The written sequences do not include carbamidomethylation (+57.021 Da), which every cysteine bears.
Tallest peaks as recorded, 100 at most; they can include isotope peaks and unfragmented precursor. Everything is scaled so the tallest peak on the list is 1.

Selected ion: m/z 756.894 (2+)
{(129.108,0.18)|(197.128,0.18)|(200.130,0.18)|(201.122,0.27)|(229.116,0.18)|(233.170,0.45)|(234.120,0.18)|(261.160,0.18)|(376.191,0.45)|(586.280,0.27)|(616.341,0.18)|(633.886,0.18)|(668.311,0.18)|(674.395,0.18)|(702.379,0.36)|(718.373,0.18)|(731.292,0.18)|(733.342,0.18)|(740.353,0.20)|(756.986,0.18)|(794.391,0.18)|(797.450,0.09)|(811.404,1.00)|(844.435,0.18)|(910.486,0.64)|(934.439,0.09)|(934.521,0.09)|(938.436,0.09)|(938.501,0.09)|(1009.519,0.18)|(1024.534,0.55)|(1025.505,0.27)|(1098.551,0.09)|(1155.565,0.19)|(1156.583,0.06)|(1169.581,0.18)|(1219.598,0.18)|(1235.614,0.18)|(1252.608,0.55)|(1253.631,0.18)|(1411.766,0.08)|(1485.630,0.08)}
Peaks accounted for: int(DL-CO) = 201.12, int(DL) = 229.12, b2+ = 261.16, b3+ = 376.19, b5-NH3+ = 586.28, b6+ = 702.38, y7-NH3+ = 794.39, y7+ = 811.40, y8+ = 910.49, y9+ = 1024.53, b11+ = 1219.60, y11-NH3+ = 1235.61, y11+ = 1252.61
Hits:
1. LFDLNVAQNGFFK [almost certain, 99%]
PTMs: none; Formula: C72H105N17O19; Cleavages seen: 6 of 12; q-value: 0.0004

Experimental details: Experimental condition: organism: Schwanniomyces etchellsii; strain: CECT 11406; material: yeast cells. Protein digestion was performed with trypsin. Mass spectrometer: TripleTOF 6600+.